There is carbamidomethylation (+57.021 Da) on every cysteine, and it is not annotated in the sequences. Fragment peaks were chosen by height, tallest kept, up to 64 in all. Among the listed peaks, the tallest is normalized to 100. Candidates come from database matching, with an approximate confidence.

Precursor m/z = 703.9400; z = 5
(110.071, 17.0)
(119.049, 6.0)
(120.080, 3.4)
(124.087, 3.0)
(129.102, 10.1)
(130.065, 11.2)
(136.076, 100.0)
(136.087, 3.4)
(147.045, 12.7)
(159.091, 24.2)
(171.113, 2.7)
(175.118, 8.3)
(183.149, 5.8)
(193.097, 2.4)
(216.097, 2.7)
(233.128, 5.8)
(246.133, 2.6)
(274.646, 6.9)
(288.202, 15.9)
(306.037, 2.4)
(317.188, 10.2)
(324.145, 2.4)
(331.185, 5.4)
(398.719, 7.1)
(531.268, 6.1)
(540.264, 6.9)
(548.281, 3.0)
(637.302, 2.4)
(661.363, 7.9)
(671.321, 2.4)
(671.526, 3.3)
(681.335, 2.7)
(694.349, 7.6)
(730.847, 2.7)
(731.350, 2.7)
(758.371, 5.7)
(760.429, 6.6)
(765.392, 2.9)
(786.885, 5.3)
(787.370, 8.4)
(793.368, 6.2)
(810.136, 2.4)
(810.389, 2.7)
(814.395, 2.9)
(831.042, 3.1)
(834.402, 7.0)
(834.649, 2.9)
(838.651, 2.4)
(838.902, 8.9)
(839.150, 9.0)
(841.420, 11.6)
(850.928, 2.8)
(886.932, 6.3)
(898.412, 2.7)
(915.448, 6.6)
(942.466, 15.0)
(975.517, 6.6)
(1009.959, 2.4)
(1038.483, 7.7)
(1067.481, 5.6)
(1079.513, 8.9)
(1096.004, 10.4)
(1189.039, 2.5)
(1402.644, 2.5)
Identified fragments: none
Sequence: unassigned
Measured neutral mass: 3514.664 Da

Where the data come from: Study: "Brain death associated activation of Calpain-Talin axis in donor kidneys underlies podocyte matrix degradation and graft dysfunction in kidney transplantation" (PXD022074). The biological material was derived from Homo sapiens. The study asks whether proteolytic degradation of podocyte cytoskeletal proteins in kidneys donated after brain death relates to post-transplant graft dysfunction. Pooled donor kidney biopsies from suboptimal and good outcome groups were separated by SDS-PAGE, and gel lanes were cut into slices for protein topography and migration analysis (PROTOMAP). Each pool was run in two aliquot lanes. Experimental condition: run type: fraction series; material: kidney cortex biopsy, pooled; fraction: gel slice 15. The peptides result from digestion with trypsin. The measurements were made on Q Exactive HF.